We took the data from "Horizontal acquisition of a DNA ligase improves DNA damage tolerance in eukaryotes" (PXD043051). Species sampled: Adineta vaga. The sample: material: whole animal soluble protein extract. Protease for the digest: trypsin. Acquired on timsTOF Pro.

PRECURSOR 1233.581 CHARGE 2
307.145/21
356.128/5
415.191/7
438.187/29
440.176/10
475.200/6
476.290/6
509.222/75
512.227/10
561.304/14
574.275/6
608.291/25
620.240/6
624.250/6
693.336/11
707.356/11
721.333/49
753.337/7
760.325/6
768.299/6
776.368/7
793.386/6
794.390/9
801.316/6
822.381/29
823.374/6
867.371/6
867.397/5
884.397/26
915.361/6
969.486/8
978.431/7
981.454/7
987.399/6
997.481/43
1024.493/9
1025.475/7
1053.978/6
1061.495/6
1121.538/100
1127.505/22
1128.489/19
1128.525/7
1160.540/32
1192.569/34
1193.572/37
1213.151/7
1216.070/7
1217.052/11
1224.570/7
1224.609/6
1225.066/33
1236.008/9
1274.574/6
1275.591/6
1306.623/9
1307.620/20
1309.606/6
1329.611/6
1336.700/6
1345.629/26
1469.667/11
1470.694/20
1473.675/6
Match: LVFSNC(+57.02)YLYNAPTTDVVAMC(+57.02)K
Confidence in the match: 0.99
Modifications: carbamidomethylation on C6 and carbamidomethylation on C20 | Elemental formula: C109H168N26O33S3 | Bonds covered: 16 of 20 | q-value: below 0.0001 | Precursor neutral mass: 2465.147 Da
Fragment assignments: y10 = 1121.54, y4 = 509.22, b6 = 721.33, b8 = 997.48, y11 M+1 = 1193.57, y11 = 1192.57, precursor-NH3++ = 1225.07, b9 = 1160.54, y7 = 822.38, y3 = 438.19, b7 = 884.40, b11 = 1345.63, y5 = 608.29, y19++ = 1127.51, y2 = 307.15, b5 = 561.30, a6 = 693.34, y6 = 707.36, y13 = 1469.67, y9 = 1024.49, y12 = 1306.62, a8 = 969.49, precursor-H2O++ = 1224.57, y18++ = 1053.98, b7-NH3 = 867.37, b10 = 1274.57